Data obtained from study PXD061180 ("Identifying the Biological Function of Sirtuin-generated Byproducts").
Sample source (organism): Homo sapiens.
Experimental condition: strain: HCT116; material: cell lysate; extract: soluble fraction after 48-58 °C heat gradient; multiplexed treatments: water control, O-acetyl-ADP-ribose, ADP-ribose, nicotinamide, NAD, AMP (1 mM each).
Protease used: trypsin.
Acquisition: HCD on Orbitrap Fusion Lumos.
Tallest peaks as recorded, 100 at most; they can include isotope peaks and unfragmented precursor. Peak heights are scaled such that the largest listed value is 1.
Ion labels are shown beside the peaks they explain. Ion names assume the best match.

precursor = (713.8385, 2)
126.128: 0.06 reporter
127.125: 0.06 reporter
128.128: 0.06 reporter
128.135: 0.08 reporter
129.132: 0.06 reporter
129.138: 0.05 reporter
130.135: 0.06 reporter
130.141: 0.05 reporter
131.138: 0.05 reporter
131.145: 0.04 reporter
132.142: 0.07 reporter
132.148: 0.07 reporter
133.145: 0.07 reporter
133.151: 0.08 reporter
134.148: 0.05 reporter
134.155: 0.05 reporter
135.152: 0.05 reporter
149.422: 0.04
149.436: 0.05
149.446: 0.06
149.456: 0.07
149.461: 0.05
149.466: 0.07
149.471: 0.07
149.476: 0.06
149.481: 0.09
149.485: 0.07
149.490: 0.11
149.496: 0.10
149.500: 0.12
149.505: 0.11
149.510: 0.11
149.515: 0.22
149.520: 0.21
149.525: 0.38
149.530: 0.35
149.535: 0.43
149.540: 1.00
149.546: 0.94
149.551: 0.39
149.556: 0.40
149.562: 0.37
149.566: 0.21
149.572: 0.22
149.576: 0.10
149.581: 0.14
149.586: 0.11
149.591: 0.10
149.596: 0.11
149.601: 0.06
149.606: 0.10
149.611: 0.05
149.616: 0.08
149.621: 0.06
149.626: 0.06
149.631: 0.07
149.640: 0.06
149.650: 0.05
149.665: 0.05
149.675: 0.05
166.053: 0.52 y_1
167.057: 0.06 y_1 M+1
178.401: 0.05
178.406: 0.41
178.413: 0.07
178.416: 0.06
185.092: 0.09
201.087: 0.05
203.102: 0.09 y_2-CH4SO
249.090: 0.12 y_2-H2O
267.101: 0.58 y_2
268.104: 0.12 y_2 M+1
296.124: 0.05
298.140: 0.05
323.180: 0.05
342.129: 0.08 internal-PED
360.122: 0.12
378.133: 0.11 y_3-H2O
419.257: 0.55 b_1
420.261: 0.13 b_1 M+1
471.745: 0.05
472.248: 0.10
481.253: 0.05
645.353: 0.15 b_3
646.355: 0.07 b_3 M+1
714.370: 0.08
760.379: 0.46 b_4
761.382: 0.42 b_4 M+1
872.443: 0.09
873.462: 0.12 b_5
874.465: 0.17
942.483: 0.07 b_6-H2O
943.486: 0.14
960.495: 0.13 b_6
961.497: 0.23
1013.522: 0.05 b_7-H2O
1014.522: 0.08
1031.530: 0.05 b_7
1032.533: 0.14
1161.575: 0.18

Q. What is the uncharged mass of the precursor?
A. Mass (neutral) 1425.662 Da, computed as (m/z − 1.00728) × 2.

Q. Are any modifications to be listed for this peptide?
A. Yes, modified as follows: a TMTpro tag on the N-terminus and oxidation on M10.

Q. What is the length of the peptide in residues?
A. 10 residues.

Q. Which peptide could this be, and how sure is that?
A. (+304.21)-NPEDLSAETM(+15.99)
Probability: 0.99

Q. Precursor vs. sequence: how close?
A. The expected m/z is 713.8382, making the error +0.4 ppm.

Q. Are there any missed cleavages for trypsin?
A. No site was missed.

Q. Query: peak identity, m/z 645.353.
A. m/z 645.353 is due to b_3, that is, the first 3 residues (NPE), charge 1+.

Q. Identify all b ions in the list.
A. b1, b3, b4, b5, b6 and b7.